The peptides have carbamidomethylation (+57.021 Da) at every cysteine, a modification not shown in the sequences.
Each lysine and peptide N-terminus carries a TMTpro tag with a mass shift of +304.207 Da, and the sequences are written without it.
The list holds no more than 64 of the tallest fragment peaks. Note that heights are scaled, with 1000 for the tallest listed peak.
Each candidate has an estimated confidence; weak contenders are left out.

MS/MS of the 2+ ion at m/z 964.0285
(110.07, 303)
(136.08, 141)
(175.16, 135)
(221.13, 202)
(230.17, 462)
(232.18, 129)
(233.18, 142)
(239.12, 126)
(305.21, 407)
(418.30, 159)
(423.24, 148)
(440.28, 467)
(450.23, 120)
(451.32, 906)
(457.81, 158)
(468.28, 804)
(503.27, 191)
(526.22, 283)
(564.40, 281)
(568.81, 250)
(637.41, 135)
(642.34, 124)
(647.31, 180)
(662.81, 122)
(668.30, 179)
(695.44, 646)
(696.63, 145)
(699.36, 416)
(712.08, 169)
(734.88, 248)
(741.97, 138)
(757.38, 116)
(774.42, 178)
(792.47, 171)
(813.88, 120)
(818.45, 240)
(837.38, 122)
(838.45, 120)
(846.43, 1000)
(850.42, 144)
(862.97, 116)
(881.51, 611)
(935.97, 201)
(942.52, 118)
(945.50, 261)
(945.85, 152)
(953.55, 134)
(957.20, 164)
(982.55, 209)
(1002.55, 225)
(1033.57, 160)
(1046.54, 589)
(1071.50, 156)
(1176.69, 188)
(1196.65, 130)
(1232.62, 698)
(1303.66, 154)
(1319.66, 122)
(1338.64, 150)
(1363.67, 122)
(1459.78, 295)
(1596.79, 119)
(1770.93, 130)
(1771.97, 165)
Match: YSSGFVTADMIK
Posterior probability: 0.99
Elemental formula: C75[13C]14H141N15[15N]4O25S
Theoretical neutral mass: 1926.0418 Da
Precursor mass error: +0.3 ppm
Intensity explained: 49%
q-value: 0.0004
Protein's organism: Homo sapiens
Precursor neutral mass: 1926.042 Da
Assigned peaks:
451.32	y1
564.40	y2
695.44	y3
881.51	y5
982.55	y6
1459.78	y11
468.28	b1
642.34	b3
699.36	b4
846.43	b5
945.50	b6
1046.54	b7
1232.62	b9
440.28	a1
136.08	imm. Y
305.21	cleaved tag

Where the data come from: Species sampled: Homo sapiens. Enzyme: trypsin. For these measurements the instrument was Orbitrap Astral and fragmentation was done by HCD.